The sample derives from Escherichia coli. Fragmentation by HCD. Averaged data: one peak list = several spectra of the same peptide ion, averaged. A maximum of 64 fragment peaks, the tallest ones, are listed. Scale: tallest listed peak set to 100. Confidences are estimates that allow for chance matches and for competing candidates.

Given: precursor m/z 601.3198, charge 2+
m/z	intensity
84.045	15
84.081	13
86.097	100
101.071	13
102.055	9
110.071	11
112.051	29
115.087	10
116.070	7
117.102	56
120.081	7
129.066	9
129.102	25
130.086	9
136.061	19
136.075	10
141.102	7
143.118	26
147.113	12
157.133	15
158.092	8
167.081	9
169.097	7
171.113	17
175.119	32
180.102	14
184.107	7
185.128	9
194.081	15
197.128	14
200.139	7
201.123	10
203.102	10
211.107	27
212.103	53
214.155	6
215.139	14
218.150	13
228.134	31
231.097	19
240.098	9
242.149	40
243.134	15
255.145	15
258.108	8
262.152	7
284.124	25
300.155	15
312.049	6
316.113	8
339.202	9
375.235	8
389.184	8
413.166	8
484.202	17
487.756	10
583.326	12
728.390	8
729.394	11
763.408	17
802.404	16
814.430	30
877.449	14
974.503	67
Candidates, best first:
1. VQPNYPQLSR, probability 99%
Elemental formula: C53H84N16O16 | Explained intensity: 35% | Protein's organism: Escherichia coli | Residues the ladder does not order: V1-Q2, Y5-Q7
Ion assignments: 84.045 -> Imm-Q-NH3, 86.097 -> Imm-L/I, 101.071 -> Imm-Q, 136.075 -> Imm-Y, 158.092 -> y(1)-NH3+, 175.119 -> y(1)+, 200.139 -> a(2)+, 211.107 -> b(2)-NH3+, 228.134 -> b(2)+, 262.152 -> y(2)+, 339.202 -> int PQL, 375.235 -> y(3)+, 389.184 -> int YPQ, 487.756 -> y(8)++, 763.408 -> y(6)+, 877.449 -> y(7)+, 974.503 -> y(8)+